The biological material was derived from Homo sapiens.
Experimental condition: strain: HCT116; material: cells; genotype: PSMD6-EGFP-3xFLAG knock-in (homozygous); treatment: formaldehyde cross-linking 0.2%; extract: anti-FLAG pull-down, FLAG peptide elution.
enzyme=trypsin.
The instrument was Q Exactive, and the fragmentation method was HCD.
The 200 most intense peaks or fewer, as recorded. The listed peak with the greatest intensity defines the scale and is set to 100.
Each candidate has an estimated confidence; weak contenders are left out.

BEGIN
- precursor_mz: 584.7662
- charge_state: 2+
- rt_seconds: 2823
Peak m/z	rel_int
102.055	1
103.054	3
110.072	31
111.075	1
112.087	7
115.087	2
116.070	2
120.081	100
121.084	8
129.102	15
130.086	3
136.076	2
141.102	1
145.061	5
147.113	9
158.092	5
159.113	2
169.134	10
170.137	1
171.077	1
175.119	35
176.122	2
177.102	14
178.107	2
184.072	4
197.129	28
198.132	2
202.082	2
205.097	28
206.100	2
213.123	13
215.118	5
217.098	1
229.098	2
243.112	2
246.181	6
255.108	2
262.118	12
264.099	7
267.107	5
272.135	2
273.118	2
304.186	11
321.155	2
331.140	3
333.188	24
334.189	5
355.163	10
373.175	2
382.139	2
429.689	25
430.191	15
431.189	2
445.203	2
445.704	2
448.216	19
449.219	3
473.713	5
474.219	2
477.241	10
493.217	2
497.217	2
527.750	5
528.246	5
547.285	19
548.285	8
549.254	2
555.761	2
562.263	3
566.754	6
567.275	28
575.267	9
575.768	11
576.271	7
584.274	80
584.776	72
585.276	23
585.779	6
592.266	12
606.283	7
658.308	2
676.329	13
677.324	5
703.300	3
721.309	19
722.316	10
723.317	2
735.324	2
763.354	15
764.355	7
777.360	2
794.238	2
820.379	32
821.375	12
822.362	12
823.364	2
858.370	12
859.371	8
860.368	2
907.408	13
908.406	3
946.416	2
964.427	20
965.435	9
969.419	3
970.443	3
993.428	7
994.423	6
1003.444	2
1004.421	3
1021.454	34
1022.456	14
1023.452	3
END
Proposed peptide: FGGSGSQ(deam)VDSAR (99%)
Modified residues: deamidation on Q7 | Chemical formula: C47H73N15O20 | Calculated mass: 1167.5156 Da | Precursor mass error: +1.9 ppm | Bond coverage: 10 of 11 | From protein: 26S proteasome non-ATPase regulatory subunit 2 (PSMD2, Q13200)
Identified fragments: 175.12 (y1 +R) | 333.19 (y3 +SA) | 448.22 (y4 +D) | 547.29 (y5 +V) | 676.33 (y6 +Q(deam)) | 763.35 (y7 +S) | 820.38 (y8 +G) | 907.41 (y9 +S) | 964.43 (y10 +G) | 1021.45 (y11 +G) | 205.10 (b2 +FG) | 262.12 (b3 +G) | 721.31 (b8) | 158.09 (y1-NH3) | 658.31 (y6-H2O) | 373.18 (y7-H2O^2) | 445.20 (y9-H2O^2) | 946.42 (y10-H2O) | 473.71 (y10-H2O^2) | 1003.44 (y11-H2O) | 1004.42 (y11-NH3) | 331.14 (b4-H2O) | 703.30 (b8-H2O) | 177.10 (a2) | 575.77 (parent-H2O^2) | 145.06 (internal GS) | 184.07 (internal GGS-H2O) | 202.08 (internal GGS) | 112.09 (imm. R-NH3) | 120.08 (imm. F) | 121.08 (imm. F M+1) | 176.12 (y1 M+1) | 178.11 (a2 M+1) | 206.10 (b2 M+1) | 334.19 (y3 M+1) | 445.70 (y9-H2O^2 M+1) | 449.22 (y4 M+1) | 474.22 (y10-H2O^2 M+1) | 548.29 (y5 M+1) | 576.27 (parent-H2O^2 M+1) | 722.32 (b8 M+1) | 723.32 (b8 M+2) | 764.36 (y7 M+1) | 821.38 (y8 M+1) | 908.41 (y9 M+1) | 965.44 (y10 M+1) | 1022.46 (y11 M+1) | 1023.45 (y11 M+2)